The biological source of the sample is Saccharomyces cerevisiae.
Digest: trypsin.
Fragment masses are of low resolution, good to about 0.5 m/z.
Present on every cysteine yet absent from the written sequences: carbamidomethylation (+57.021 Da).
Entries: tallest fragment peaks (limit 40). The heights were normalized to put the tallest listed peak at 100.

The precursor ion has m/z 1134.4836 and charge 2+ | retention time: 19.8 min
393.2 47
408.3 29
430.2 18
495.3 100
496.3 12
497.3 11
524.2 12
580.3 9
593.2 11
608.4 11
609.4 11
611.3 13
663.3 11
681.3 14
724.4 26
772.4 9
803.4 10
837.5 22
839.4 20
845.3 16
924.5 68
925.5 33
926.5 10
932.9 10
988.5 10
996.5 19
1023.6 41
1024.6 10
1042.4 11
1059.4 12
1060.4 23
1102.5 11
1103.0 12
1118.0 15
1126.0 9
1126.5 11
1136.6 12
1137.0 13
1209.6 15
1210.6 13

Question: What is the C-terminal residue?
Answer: That is lysine (K).

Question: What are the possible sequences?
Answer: YNDMSSM[+15.9949]DVWVSNDLSNFK
Probability correct: 0.95

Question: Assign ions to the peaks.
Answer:
* 408.3 = y3 +NFK
* 495.3 = y4 +S
* 608.4 = y5 +L
* 837.5 = y7 +ND
* 924.5 = y8 +S
* 1023.6 = y9 +V
* 1209.6 = y10 +W
* 393.2 = b3 +YND
* 524.2 = b4 +M
* 611.3 = b5 +S
* 845.3 = b7 +SM[+15.9949]
* 1059.4 = b9 +DV
* 593.2 = b5-H2O
* 681.3 = b6-NH3
* 1042.4 = b9-NH3
* 496.3 = y4 iso1
* 925.5 = y8 iso1
* 1024.6 = y9 iso1
* 1210.6 = y10 iso1

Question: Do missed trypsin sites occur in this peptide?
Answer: Zero.

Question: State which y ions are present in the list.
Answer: y3, y4, y5, y7, y8, y9 and y10.

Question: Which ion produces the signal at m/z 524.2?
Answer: The peak at m/z 524.2 is assigned to b4, which represents the first 4 residues (YNDM), charge 1+.

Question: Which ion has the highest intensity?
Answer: That's y4 at m/z 495.3, in other words the last 4 residues (SNFK), charge 1+.